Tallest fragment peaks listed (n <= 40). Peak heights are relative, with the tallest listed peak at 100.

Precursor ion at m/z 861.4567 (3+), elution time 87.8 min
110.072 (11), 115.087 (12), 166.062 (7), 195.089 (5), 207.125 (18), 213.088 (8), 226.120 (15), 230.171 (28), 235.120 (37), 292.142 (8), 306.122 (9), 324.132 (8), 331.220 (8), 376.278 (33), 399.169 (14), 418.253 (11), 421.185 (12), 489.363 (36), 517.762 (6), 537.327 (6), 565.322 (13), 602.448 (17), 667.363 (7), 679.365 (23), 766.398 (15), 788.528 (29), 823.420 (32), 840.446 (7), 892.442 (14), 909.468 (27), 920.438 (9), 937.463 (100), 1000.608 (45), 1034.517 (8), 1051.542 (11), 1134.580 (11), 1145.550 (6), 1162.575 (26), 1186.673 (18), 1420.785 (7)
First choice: (tmt)-TSFNSGNPQPHGEPDWIIK(tmt)
Probability: 99%
Chemical formula: C111[13C]8H178N28[15N]2O34 | Calculated monoisotopic mass: 2581.3331 Da | Explained intensity: 91% | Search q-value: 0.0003 | Source protein: Oligoendopeptidase, M3 family (Dhaf_2943, B8FYP3) | Residues: 271-289 | Species: Desulfitobacterium hafniense | Residues the ladder does not order: P10-H11, G12-E13, P14-D15
Annotated peaks: 110.072 (Imm-H), 195.089 (int HG), 207.125 (int PH-CO), 213.088 (int PD), 226.120 (int PQ), 230.171 (whole tag), 235.120 (int PH), 292.142 (int PHG), 306.122 (int HGE-H2O), 324.132 (int HGE), 331.220 (b_1), 376.278 (y_1), 399.169 (int PDW), 418.253 (b_2), 421.185 (int PHGE), 489.363 (y_2), 537.327 (a_3), 565.322 (b_3), 602.448 (y_3), 679.365 (b_4), 766.398 (b_5), 788.528 (y_4), 823.420 (b_6), 909.468 (a_7), 920.438 (b_7-NH3), 937.463 (b_7), 1000.608 (y_6), 1034.517 (b_8), 1134.580 (a_9), 1145.550 (b_9-NH3), 1162.575 (b_9), 1186.673 (y_8), 1420.785 (y_10)

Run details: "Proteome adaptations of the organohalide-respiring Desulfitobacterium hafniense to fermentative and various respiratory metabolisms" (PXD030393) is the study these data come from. Sample origin: Desulfitobacterium hafniense DCB-2. enzyme=trypsin. For these measurements the instrument was Orbitrap Fusion Lumos and fragmentation was done by HCD.